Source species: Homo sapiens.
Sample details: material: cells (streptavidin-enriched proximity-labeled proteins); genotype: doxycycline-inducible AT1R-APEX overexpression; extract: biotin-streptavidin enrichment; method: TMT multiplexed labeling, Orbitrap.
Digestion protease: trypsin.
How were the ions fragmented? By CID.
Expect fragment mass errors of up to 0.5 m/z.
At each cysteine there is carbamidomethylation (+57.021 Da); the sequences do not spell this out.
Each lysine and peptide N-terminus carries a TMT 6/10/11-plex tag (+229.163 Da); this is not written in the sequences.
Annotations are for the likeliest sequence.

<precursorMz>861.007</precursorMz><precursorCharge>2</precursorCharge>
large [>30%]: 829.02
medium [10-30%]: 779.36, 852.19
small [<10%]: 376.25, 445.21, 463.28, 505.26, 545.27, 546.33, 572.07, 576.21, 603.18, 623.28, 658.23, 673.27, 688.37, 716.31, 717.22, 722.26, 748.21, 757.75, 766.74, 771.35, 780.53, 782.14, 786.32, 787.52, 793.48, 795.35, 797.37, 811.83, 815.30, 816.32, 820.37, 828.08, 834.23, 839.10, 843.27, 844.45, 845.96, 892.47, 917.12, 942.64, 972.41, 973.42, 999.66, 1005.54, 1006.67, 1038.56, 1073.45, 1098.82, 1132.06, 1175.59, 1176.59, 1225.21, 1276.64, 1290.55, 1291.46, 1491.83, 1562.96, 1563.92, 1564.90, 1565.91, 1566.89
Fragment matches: [(376.25, "y1"), (463.28, "y2"), (546.33, "b3"), (603.18, "b4"), (623.28, "y3"), (688.37, "a5"), (716.31, "b5"), (717.22, "b5 isotope"), (722.26, "y4"), (779.36, "y5"), (780.53, "y5 isotope"), (829.02, "b6"), (852.19, "p-18(2+)"), (892.47, "y6"), (942.64, "b7"), (999.66, "b8"), (1005.54, "y7"), (1006.67, "y7 isotope"), (1175.59, "y9"), (1176.59, "y9 isotope"), (1276.64, "y10")]
Candidate: SQTGILLGVCSK (0.99)
Modified residues: only the fixed ones; Theoretical neutral mass: 1719.9959 Da; Protein: Tyrosine-protein phosphatase non-receptor type 13 (PTPN13, Q12923); Neutral mass: 1719.999 Da; Order not shown by the fragments: S1-Q2